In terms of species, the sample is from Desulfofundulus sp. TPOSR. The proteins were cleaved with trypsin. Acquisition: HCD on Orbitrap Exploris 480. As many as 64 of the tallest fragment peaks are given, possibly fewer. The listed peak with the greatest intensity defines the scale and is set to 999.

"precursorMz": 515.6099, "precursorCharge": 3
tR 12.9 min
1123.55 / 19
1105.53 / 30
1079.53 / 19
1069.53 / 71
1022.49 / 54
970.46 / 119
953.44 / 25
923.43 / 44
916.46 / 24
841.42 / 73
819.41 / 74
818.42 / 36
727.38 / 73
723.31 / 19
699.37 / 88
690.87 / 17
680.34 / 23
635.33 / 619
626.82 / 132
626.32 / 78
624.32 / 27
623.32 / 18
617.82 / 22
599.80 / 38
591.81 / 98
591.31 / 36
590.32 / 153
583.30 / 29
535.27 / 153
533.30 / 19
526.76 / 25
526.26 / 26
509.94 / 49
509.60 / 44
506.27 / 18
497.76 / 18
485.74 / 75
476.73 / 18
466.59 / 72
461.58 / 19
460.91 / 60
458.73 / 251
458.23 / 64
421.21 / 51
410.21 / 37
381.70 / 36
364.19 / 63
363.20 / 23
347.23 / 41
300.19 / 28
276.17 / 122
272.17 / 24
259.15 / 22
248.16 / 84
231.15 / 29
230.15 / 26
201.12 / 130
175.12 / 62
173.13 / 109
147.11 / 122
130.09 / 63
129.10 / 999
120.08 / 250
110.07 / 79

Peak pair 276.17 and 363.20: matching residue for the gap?
The residue mass of serine (S) is 87.03, which matches the gap of 87.03.

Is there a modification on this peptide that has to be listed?
None.

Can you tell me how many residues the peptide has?
A total of 14 residues.

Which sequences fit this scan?
1. FKSLVENHGGEVTK - almost certain, 99%

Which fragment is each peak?
110.07  immonium H
120.08  immonium F
129.10  y1-18
130.09  y1-17
147.11  y1
173.13  int. SL-28
201.12  int. SL
230.15  y2-18
248.16  y2
259.15  b2-17
276.17  b2
300.19  int. SLV
347.23  y3
363.20  b3
364.19  y7^2
421.21  y8^2
466.59  y13^3
476.73  y9-18^2
485.74  y9^2
497.76  b9-18^2
509.60  parent-18^3
509.94  parent-17^3
526.76  b10-17^2
533.30  y5
535.27  b10^2
583.30  y11-17^2
590.32  y6
591.81  y11^2
599.80  b11^2
626.32  y12-18^2
626.82  y12-17^2
635.33  y12^2
690.87  y13-17^2
699.37  y13^2
727.38  y7
841.42  y8
953.44  y9-17
970.46  y9
1069.53  b10